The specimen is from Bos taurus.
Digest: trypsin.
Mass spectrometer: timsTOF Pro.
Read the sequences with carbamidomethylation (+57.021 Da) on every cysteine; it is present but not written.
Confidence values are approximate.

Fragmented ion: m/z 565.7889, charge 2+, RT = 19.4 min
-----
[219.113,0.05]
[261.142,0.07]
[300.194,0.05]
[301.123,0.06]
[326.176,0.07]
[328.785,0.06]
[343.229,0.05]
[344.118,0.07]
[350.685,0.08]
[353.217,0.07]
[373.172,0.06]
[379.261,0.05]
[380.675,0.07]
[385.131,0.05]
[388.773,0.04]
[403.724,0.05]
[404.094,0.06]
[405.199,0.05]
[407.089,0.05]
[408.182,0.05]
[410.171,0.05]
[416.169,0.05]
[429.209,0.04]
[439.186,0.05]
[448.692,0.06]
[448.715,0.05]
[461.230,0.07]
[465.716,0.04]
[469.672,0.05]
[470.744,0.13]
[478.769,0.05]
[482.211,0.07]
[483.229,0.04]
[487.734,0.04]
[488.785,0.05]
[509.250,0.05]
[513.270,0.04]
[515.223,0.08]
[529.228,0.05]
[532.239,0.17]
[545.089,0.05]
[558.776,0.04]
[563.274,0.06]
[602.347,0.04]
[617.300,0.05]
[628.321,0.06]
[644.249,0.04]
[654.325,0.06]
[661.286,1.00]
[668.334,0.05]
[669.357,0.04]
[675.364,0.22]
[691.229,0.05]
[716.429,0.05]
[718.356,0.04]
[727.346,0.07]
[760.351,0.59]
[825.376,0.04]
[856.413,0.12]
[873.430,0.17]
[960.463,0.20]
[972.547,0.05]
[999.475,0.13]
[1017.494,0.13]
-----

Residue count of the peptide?
10 residues in total.

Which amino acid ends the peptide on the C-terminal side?
The residue is arginine (R).

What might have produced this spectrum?
LGSLVENNER (firm, 99%)

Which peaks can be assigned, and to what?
{"b4-H2O": 353.217, "y6++": 380.675, "y9++": 509.250, "y4-NH3": 515.223, "y4": 532.239, "y5-NH3": 644.249, "y5": 661.286, "y6": 760.351, "y7-NH3": 856.413, "y7": 873.430, "y8": 960.463, "y9-H2O": 999.475, "y9": 1017.494}

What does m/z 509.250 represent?
Identity of m/z 509.250: y9++ - the last 9 residues (GSLVENNER), charge 2+.

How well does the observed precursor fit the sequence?
The calculated value is m/z 565.7937, and the resulting error is -8.4 ppm.